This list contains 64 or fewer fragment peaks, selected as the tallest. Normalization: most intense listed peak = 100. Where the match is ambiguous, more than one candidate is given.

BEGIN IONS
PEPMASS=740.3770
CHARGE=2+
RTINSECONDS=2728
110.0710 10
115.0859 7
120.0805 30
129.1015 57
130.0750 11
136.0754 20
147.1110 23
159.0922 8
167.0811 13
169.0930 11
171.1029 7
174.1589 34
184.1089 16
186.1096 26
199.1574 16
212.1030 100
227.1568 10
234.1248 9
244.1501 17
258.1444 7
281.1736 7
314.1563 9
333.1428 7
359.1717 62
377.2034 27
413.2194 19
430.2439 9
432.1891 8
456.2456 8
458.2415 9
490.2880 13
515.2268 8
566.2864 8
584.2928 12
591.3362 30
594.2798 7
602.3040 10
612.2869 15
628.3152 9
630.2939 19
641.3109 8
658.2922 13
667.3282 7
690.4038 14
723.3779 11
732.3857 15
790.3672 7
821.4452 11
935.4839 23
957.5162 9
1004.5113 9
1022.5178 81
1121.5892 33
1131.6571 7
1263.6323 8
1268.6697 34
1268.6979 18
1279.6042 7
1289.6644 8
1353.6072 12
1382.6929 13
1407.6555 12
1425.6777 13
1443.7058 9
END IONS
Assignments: 120.0805 F immonium, 129.1015 y1-H2O, 147.1110 y1, 184.1089 a2, 212.1030 b2, 258.1444 y2-H2O, 359.1717 b3, 377.2034 y3, 430.2439 a4, 432.1891 int(VSNM), 458.2415 b4, 490.2880 y4, 591.3362 y5, 641.3109 b6-H2O, 690.4038 y6, 821.4452 y7, 935.4839 y8, 1004.5113 y9-H2O, 1022.5178 y9, 1121.5892 y10, 1382.6929 y12
Top candidate: PNFVSNMVTITEK - near certain, 99%
Modifications: none; Formula: C65H106N16O21S; Calculated mass: 1478.7439 Da; Precursor mass error: -3.0 ppm; Explained intensity: 53%; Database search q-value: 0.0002; Residues the ladder does not order: T11-E12

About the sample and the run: Digested with trypsin.